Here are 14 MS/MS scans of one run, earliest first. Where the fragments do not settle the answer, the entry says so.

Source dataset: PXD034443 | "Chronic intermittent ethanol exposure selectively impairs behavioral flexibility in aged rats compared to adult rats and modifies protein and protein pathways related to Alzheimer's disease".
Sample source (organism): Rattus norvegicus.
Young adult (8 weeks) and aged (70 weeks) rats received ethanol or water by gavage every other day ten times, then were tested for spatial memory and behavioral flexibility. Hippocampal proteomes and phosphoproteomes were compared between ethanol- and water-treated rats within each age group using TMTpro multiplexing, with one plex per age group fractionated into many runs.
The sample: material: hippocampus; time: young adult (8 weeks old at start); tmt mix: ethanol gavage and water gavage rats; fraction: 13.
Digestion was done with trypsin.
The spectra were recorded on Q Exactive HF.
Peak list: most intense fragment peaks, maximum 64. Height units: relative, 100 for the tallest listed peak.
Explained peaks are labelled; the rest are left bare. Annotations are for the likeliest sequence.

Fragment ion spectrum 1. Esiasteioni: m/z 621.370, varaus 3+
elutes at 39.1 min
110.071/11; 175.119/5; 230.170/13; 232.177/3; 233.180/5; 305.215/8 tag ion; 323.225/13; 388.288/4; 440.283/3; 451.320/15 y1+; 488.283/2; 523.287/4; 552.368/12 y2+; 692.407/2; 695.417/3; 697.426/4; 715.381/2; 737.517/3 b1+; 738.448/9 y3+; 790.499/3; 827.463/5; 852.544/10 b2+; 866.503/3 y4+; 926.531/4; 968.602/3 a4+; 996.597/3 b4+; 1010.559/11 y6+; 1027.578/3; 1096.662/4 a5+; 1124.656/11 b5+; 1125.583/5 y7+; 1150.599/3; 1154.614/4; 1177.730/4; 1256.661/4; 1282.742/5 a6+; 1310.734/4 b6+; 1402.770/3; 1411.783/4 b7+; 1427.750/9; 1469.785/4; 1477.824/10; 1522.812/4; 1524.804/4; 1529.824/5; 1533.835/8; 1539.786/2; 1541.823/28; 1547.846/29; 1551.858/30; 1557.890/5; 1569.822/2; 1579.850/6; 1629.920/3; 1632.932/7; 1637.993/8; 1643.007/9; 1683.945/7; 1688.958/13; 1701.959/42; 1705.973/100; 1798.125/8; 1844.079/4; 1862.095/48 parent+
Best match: (tmtpro)-K(tmtpro)N(deam)GSQWTK(tmtpro) [good]
Modifications: a TMTpro tag on the N-terminus, a TMTpro tag on K1, deamidation on N2 and a TMTpro tag on K8; Formula: C65[13C]21H139N15[15N]6O23; Taxon: Rattus norvegicus

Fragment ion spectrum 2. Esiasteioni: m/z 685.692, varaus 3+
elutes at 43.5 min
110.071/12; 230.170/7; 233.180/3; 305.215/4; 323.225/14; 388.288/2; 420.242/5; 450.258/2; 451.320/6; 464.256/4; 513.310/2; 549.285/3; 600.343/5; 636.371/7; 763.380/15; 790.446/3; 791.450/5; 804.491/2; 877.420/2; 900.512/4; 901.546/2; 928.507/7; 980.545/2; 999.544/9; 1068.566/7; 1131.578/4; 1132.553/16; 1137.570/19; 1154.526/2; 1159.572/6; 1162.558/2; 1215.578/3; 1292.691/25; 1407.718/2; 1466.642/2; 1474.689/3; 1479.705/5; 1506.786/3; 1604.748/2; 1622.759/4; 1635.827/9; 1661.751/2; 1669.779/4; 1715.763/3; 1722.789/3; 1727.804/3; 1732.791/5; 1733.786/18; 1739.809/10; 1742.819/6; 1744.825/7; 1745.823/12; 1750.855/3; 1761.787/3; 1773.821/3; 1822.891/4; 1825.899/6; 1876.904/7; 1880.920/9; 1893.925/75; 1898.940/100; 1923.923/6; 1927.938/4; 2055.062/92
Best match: unidentified

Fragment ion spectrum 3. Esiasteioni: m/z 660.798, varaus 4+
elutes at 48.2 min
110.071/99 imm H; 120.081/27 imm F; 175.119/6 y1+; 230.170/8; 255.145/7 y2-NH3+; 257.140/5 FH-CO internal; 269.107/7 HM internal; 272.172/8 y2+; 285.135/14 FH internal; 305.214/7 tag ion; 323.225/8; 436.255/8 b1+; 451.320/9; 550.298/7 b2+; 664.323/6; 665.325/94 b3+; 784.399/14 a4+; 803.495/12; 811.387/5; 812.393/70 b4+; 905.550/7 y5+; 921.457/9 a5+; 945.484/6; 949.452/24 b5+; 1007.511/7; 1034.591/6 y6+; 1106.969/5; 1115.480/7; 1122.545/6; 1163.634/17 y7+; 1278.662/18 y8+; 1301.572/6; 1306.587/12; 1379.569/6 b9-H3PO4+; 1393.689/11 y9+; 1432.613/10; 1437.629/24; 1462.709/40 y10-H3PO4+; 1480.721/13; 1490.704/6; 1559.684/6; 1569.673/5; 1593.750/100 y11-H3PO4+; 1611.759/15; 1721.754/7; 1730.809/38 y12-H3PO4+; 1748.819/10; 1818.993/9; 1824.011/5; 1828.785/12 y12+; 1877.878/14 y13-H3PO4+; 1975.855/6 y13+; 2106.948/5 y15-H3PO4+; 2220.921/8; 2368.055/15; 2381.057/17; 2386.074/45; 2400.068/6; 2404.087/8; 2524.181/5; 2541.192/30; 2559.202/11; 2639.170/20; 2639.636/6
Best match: (tmtpro)-MNDFHMS(ph)DDEEK(tmtpro)NSPR [firm]
Modifications: a TMTpro tag on the N-terminus, phosphorylation on S7 and a TMTpro tag on K12; Formula: C94[13C]14H169N26[15N]4O40PS2

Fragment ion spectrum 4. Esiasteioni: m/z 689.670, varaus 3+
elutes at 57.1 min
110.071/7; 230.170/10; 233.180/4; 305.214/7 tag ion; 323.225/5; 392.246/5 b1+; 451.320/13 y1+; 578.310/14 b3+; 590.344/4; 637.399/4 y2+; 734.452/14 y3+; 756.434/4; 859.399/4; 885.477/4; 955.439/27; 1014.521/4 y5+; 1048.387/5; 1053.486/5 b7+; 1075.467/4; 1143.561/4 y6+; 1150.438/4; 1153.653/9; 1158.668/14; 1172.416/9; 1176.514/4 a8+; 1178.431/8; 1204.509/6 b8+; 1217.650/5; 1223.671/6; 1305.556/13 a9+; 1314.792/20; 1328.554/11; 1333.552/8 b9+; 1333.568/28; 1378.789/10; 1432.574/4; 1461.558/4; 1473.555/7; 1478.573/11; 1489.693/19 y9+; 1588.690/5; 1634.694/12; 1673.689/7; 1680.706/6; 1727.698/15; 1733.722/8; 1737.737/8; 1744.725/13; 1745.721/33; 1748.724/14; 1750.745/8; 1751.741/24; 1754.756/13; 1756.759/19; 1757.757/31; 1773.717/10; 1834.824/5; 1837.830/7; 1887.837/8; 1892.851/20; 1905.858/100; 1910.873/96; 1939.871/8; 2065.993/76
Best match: (tmtpro)-SADC(cam)SVEEEPWK(tmtpro) + a sodium ion in place of a proton (+21.982 Da) (site open) [tentative]

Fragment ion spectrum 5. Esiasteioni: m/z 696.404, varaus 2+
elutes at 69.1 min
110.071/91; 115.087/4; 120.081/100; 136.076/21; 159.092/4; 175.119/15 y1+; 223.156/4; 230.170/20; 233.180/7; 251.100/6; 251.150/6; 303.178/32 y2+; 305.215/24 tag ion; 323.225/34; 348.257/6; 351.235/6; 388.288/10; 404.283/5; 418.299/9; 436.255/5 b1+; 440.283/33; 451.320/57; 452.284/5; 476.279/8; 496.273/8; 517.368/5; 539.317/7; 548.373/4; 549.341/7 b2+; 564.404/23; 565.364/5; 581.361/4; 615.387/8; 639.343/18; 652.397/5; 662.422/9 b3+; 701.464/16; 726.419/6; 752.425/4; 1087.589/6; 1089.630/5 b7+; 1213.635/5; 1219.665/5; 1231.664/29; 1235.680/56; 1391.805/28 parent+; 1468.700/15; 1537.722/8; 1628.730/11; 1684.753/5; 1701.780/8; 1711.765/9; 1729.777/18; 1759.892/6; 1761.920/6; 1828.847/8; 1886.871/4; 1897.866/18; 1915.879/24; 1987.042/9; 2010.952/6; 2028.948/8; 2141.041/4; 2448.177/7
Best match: (tmtpro)-MLLVNVDQR [tentative]

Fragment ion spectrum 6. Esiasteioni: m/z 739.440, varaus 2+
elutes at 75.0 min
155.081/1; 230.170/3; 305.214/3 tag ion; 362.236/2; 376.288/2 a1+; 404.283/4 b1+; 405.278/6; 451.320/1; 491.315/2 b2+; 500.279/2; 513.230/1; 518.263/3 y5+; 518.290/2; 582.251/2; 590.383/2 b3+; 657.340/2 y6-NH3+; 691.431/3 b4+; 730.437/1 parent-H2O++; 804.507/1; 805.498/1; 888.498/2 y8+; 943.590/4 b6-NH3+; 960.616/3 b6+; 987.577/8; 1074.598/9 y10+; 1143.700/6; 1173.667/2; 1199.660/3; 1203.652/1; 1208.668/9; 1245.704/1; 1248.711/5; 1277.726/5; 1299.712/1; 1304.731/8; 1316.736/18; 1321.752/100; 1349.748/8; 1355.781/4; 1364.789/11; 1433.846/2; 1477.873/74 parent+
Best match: (tmtpro)-VSVTIRPGMTL [good]
Modifications: a TMTpro tag on the N-terminus; Formula: C59[13C]7H117N15[15N]2O18S; Taxon: Rattus norvegicus

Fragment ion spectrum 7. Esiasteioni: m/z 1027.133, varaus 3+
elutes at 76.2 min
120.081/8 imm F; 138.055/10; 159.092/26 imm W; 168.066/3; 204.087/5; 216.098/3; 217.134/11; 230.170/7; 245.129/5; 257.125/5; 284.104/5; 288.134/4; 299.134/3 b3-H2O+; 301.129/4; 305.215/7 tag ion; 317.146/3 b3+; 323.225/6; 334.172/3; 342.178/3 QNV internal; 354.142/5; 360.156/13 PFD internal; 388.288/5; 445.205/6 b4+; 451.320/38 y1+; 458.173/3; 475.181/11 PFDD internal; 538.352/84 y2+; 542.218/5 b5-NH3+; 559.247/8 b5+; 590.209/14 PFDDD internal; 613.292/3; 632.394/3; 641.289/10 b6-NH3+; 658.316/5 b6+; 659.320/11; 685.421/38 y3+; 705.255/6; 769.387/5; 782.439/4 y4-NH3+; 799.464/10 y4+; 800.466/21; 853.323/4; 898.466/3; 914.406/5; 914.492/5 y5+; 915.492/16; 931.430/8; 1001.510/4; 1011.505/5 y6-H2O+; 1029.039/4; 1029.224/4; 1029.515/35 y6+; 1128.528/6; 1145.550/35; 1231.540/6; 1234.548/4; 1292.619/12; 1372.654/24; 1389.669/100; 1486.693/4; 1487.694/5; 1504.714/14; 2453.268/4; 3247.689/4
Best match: TSQQNVSNASEGSTWNPFDDDNFSK(tmtpro) [good]
Modifications: a TMTpro tag on K25; Formula: C124[13C]7H192N34[15N]2O50

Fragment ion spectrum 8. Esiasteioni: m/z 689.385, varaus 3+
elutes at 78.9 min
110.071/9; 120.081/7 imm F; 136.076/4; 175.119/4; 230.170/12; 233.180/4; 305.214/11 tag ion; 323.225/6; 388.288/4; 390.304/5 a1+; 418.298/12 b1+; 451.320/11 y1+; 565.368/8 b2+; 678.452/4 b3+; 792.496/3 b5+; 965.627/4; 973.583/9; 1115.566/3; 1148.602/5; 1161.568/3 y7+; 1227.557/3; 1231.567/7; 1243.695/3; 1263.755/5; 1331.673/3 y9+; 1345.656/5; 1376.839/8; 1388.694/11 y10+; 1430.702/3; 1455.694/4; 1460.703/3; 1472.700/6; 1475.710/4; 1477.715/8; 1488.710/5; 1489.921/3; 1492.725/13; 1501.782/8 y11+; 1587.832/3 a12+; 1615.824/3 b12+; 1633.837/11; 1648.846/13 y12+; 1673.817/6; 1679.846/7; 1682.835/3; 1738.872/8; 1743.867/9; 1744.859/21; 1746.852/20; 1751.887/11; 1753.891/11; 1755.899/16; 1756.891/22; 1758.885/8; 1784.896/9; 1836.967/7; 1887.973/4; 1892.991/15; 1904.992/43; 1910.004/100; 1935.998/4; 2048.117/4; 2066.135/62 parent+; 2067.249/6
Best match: (tmtpro)-LFIGGLNTETNEK(tmtpro) and a sodium ion in place of a proton (+21.982 Da), position not fixed by the fragments [tentative]

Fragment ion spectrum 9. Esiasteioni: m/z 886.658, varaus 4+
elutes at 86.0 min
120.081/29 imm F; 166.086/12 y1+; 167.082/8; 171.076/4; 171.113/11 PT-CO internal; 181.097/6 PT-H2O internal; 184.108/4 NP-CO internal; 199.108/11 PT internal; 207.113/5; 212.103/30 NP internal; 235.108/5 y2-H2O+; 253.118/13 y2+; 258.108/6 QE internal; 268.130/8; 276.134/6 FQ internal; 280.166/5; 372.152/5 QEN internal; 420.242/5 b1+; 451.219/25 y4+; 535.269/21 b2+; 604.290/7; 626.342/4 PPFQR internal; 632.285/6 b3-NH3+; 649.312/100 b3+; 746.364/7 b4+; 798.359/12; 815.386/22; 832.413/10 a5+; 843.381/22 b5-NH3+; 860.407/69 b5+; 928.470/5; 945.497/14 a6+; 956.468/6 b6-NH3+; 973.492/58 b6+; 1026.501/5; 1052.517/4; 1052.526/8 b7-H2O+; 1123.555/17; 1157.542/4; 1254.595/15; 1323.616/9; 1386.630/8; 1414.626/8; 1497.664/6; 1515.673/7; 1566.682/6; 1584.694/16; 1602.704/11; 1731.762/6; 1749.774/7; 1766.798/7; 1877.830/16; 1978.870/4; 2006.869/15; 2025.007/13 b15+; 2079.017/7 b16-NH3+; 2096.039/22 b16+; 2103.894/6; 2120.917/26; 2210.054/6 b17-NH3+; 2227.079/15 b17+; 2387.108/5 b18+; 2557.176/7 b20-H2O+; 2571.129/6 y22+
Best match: (tmtpro)-DDNPNLPPFQRPEAEAMC(cam)TSFQENPTSF [good]
Modifications: a TMTpro tag on the N-terminus and carbamidomethylation on C18; Formula: C147[13C]7H228N38[15N]2O52S2; Taxon: Rattus norvegicus

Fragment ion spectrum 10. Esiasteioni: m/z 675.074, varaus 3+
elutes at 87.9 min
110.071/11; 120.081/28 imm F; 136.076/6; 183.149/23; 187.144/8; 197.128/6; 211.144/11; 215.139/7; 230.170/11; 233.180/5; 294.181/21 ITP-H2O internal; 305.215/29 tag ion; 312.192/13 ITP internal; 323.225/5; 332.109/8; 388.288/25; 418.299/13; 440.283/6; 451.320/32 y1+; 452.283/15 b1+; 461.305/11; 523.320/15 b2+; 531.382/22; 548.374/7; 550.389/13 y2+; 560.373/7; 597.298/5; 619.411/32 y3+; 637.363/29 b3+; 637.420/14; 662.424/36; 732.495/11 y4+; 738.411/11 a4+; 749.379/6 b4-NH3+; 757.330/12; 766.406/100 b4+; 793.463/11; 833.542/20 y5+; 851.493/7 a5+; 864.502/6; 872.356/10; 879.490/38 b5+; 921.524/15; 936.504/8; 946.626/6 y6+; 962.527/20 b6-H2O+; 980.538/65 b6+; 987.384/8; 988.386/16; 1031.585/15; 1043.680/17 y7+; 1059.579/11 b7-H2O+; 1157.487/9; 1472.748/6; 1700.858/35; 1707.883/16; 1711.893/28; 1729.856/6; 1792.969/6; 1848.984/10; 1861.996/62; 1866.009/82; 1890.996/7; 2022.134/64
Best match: (tmtpro)-FANEITPITIS(-h2o)VK(tmtpro) [tentative]; alternatively (tmtpro)-FANEITPIT(-h2o)ISVK(tmtpro) [speculative]
Taxon: Rattus norvegicus

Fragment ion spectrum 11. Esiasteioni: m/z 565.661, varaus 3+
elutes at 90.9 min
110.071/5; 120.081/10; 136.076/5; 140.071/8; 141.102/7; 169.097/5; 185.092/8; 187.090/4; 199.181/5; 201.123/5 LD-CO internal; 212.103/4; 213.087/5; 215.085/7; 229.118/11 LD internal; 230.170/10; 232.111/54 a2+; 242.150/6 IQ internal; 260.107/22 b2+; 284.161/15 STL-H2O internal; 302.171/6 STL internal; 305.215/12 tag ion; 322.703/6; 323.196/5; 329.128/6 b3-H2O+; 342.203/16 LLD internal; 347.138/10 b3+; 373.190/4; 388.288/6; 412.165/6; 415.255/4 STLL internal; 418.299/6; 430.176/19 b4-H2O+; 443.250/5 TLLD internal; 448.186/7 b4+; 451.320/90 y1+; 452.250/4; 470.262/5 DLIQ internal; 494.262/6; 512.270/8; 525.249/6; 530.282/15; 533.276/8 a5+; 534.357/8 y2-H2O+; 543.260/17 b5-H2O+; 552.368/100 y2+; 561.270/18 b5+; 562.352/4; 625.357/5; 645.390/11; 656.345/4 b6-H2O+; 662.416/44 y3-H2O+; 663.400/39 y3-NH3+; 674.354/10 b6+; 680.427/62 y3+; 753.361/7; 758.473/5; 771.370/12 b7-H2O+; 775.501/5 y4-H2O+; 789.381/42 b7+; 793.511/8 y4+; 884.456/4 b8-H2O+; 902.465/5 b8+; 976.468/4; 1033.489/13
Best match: C(cam)VSTLLDLIQTK(tmtpro) [firm]
Modifications: carbamidomethylation on C1 and a TMTpro tag on K12; Formula: C68[13C]7H132N16[15N]2O23S

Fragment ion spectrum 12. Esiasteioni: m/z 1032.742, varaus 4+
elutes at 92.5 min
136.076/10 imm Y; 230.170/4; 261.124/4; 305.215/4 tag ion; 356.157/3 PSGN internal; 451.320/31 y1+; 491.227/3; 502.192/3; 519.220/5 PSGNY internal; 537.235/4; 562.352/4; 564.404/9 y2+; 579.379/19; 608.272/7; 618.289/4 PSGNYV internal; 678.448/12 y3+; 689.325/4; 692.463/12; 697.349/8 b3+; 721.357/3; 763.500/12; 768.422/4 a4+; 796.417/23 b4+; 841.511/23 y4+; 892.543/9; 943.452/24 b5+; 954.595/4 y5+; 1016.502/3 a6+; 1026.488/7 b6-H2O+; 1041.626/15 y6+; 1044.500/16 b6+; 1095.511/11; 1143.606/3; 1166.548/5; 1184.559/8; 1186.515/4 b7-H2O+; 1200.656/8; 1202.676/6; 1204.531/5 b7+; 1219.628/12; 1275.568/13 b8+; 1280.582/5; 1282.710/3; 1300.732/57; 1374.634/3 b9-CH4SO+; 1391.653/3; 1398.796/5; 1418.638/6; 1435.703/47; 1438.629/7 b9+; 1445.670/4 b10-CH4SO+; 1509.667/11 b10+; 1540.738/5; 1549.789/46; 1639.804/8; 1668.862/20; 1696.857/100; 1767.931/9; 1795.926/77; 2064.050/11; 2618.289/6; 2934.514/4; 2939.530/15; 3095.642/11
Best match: (tmtpro)-SSW(diox)VM(ox)TC(cam)AYAPSGNYVAC(cam)GGLDNIC(cam)SIYNLK(tmtpro) [tentative]

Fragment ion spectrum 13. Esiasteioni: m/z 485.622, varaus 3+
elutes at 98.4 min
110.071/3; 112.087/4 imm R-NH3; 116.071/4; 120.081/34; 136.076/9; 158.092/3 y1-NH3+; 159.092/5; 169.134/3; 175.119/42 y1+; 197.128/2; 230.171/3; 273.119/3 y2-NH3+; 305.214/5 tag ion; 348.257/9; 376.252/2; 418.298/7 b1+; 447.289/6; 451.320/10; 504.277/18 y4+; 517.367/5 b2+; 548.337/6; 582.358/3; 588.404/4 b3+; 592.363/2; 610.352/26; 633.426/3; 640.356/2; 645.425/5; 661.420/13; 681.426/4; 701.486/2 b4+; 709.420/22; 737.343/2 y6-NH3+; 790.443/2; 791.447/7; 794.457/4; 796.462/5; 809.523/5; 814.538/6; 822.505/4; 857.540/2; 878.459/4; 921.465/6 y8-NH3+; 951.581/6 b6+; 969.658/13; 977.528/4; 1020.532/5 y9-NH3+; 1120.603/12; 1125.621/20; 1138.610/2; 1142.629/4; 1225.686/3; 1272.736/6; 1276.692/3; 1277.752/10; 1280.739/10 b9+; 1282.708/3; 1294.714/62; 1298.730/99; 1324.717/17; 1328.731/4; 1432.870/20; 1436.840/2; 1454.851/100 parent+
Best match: (tmtpro)-LVALLDTLDR and a sodium ion in place of a proton (+21.982 Da), position not fixed by the fragments [good]
Taxon: Rattus norvegicus

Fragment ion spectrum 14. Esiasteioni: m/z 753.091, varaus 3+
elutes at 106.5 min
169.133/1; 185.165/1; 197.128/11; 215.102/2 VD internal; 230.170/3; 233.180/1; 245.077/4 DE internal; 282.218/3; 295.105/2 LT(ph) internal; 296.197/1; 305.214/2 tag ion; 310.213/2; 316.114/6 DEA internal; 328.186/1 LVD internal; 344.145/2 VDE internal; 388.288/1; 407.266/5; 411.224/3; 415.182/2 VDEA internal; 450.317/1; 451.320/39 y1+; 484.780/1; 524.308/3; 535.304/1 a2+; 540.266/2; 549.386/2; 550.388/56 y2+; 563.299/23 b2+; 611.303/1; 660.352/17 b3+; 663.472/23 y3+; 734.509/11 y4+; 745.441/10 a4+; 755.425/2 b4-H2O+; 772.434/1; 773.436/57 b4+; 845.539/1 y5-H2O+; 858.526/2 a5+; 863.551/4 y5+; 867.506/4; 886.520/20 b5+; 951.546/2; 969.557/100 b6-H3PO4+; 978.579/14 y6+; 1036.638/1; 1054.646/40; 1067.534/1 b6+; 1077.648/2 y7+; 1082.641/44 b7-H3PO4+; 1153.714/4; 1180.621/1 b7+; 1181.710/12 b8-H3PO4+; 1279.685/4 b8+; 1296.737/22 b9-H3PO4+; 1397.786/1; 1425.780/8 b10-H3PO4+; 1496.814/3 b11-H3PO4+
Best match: (tmtpro)-EEPILT(ph)LVDEAIVK(tmtpro) [firm]
Modifications: a TMTpro tag on the N-terminus, phosphorylation on T6 and a TMTpro tag on K14; Formula: C87[13C]14H172N17[15N]4O33P; Taxon: Rattus norvegicus